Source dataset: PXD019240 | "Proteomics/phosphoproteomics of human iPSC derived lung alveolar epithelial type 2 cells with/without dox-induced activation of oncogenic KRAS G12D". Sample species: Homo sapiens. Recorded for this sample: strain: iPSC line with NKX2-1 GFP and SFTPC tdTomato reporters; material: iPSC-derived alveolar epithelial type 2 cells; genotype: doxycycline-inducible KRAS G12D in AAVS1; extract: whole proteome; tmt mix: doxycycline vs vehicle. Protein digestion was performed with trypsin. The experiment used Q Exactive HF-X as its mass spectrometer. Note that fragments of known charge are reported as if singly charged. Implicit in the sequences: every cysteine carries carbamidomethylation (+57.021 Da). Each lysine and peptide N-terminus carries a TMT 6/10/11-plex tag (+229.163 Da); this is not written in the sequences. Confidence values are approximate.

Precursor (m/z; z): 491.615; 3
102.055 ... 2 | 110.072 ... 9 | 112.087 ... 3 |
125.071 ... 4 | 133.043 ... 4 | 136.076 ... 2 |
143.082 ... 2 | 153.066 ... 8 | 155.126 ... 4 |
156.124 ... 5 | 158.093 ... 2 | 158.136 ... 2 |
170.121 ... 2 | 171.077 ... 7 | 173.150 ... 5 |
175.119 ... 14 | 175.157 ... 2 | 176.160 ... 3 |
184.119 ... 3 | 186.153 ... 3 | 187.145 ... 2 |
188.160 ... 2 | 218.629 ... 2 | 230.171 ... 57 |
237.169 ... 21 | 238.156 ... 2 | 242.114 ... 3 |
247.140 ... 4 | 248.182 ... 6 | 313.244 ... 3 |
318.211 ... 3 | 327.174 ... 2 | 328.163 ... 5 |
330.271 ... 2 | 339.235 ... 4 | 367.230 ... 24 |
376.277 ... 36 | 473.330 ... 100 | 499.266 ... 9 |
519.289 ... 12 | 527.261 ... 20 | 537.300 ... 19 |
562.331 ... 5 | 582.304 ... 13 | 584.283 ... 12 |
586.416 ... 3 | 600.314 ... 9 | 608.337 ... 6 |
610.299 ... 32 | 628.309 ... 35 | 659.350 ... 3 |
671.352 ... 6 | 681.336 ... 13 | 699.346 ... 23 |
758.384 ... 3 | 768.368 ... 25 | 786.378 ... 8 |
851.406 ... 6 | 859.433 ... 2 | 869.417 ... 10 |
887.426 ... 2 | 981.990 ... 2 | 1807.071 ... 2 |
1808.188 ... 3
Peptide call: HCTASTLPK
Conf.: 99%
Modified residues: only the fixed ones
Share of listed intensity explained: 71%
Bonds covered: 8 of 8
Stretches of unproven order: none
Ions assigned: y2 (473.330) | tag ion (230.171) | y1 (376.277) | b3 (628.309) | b3-18 (610.299) | b5-18 (768.368) | b1 (367.230) | b4 (699.346) | y2^2+ (237.169) | b2 (527.261) | b4-18 (681.336) | b6-18 (869.417) | a2 (499.266) | imm. H (110.072) | a3 (600.314) | b5 (786.378) | a4 (671.352) | imm. C(cam) (133.043) | a1 (339.235) | a5 (758.384) | y3 (586.416) | b1^2+ (184.119) | b6 (887.426) | a6 (859.433)